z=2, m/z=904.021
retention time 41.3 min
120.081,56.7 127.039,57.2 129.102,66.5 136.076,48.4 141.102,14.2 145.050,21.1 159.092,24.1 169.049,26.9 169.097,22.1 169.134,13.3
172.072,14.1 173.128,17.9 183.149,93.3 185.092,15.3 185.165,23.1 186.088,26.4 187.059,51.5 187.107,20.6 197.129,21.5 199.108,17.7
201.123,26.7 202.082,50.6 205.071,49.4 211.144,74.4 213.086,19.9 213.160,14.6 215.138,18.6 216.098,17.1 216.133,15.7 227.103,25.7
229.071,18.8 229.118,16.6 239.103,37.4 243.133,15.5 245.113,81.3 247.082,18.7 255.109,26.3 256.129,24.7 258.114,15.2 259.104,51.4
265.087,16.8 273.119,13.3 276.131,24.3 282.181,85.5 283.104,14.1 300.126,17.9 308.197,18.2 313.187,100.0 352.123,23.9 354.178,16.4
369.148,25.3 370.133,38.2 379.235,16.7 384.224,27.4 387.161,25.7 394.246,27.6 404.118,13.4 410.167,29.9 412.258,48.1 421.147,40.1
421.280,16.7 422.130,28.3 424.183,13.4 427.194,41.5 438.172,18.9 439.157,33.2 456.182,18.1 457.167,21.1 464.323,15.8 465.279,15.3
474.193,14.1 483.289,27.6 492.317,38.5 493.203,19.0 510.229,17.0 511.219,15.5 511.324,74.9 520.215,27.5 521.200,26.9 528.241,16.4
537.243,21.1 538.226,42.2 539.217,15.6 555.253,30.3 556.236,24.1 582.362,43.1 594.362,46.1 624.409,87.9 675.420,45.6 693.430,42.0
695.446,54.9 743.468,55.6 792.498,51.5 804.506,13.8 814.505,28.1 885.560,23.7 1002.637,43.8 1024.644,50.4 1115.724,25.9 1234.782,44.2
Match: SNGQSVPIPIAPSKVVIT
Confidence: probable, 90%
PTMs: none
Elemental formula: C81H139N21O25
Calculated mass: 1806.0251 Da
Explained intensity: 16%
Protein match: Ribosomal protein L24 (AA0117_g412, A0A177DU06)
Position in protein: 90-107
Specificity: one end was not made by the enzyme
Residues the ladder does not order: S1-N2, P7-I8, P9-I10, P12-T18
Fragment annotation: [(743.468, "y7+"), (259.104, "b3+"), (202.082, "b2+"), (1024.644, "y10+"), (1234.782, "y12+"), (370.133, "b4-NH3+"), (555.253, "b6-H2O+"), (814.505, "y8+"), (387.161, "b4+"), (369.148, "b4-H2O+"), (556.236, "b6-NH3+"), (457.167, "b5-NH3+"), (215.138, "y2-H2O+"), (456.182, "b5-H2O+"), (474.193, "b5+")]

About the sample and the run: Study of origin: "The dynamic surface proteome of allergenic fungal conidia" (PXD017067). Sample conditions: organism: Alternaria alternata; material: resting conidia. Protease used: trypsin. Measured on Q Exactive.